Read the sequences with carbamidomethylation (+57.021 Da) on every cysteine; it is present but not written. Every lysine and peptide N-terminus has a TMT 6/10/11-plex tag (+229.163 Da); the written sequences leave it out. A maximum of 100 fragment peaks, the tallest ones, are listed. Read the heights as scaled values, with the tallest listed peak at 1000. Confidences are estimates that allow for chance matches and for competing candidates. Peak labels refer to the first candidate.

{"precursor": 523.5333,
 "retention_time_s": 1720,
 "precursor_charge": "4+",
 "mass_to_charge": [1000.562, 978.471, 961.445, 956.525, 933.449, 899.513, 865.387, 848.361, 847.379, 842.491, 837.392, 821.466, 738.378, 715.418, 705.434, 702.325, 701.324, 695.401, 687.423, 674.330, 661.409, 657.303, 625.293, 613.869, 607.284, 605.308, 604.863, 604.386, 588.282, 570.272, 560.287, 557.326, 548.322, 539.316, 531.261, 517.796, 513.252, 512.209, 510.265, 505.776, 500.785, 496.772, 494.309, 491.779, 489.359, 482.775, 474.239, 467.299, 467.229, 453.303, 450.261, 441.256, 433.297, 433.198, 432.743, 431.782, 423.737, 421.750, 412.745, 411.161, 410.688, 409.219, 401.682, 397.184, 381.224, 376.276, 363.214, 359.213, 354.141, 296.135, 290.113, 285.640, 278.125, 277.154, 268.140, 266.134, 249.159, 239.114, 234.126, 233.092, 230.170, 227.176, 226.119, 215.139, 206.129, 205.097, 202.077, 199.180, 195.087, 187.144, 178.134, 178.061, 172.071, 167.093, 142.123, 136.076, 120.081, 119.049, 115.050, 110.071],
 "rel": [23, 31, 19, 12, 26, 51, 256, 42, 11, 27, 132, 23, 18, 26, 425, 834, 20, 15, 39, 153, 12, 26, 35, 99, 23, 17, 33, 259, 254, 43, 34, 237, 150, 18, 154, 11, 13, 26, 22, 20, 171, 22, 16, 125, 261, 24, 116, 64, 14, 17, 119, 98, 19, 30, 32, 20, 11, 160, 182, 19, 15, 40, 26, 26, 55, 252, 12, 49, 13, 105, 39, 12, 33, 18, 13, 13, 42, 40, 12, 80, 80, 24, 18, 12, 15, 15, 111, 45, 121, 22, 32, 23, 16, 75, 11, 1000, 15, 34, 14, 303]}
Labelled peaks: [(110.071, "imm. H"), (115.050, "int GG"), (136.076, "imm. Y"), (167.093, "int GH-CO"), (172.071, "int GN"), (187.144, "int LT-CO"), (195.087, "int GH"), (199.180, "int LL-CO"), (215.139, "int LT"), (227.176, "int LL"), (230.170, "cleaved tag"), (239.114, "int HT"), (249.159, "int YL-CO"), (277.154, "int YL"), (278.125, "int TGH-H2O"), (296.135, "int TGH"), (354.141, "int HTD"), (359.213, "b1+"), (376.276, "y1+"), (397.184, "int TGHT"), (409.219, "int LTGH"), (411.161, "int GHTD"), (412.745, "y5-H2O++"), (421.750, "y5++"), (441.256, "y6-H2O++"), (450.261, "y6++"), (474.239, "b2+"), (489.359, "y2+"), (491.779, "y7-H2O++"), (500.785, "y7++"), (513.252, "b3-H2O+"), (531.261, "b3+"), (548.322, "y8-H2O++"), (557.326, "y8++"), (560.287, "a4+"), (570.272, "b4-H2O+"), (588.282, "b4+"), (604.386, "y3+"), (604.863, "y9-H2O++"), (613.869, "y9++"), (674.330, "a5+"), (687.423, "y4-H2O+"), (695.401, "y10++"), (702.325, "b5+"), (705.434, "y4+"), (837.392, "a6+"), (842.491, "y5+"), (847.379, "b6-H2O+"), (848.361, "b6-NH3+"), (865.387, "b6+"), (899.513, "y6+"), (961.445, "b7-NH3+"), (978.471, "b7+"), (1000.562, "y7+")]
Possible peptides:
1. EN(+0.98)GGNYLLTGHTDIK (secure)
Mods: deamidation on N2
Elemental formula: C86[13C]8H149N21[15N]2O30
Error: -0.4 ppm
Matched intensity: 86%
Bonds covered: 14 of 14
Observed mass: 2090.104 Da

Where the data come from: The sample was obtained from Chryseobacterium sp. P567. Experimental condition: strain: WX1; material: cells; time: 24 h; medium: doxycycline degradation medium. Proteins were cut into peptides with trypsin. MS/MS on Orbitrap Exploris 480, fragmentation by HCD.